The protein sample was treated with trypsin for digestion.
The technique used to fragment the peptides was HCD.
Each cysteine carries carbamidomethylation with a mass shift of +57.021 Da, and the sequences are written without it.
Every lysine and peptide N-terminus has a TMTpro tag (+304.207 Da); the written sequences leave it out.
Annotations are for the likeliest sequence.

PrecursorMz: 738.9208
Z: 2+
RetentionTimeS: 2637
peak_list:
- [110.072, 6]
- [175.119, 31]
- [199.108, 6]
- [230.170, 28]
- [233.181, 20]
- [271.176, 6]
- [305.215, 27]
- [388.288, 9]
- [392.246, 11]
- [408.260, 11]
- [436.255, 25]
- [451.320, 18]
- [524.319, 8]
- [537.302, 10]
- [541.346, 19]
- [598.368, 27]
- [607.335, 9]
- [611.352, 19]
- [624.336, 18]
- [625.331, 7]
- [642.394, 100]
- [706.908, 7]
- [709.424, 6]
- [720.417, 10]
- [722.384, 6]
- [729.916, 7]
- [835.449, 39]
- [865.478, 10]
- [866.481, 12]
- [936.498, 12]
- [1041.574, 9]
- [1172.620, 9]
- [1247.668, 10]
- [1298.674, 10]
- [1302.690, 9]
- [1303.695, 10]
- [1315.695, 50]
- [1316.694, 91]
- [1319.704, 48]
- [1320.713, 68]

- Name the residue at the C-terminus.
  Residue: arginine (R).

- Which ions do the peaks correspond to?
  [(175.119, "y1"), (541.346, "y5"), (271.176, "y5++"), (642.394, "y6"), (392.246, "b1"), (607.335, "b3"), (720.417, "b4"), (835.449, "b5"), (936.498, "b6"), (524.319, "y5-NH3"), (1172.620, "b9-NH3"), (729.916, "p-H2O++"), (305.215, "whole tag")]

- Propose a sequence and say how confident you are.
  SQSIDTPGVIR, probability 99%

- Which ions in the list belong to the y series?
  y1, y5 and y6.

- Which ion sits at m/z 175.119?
  Peak at m/z 175.119, assigned y1: the last residue (R), charge 1+.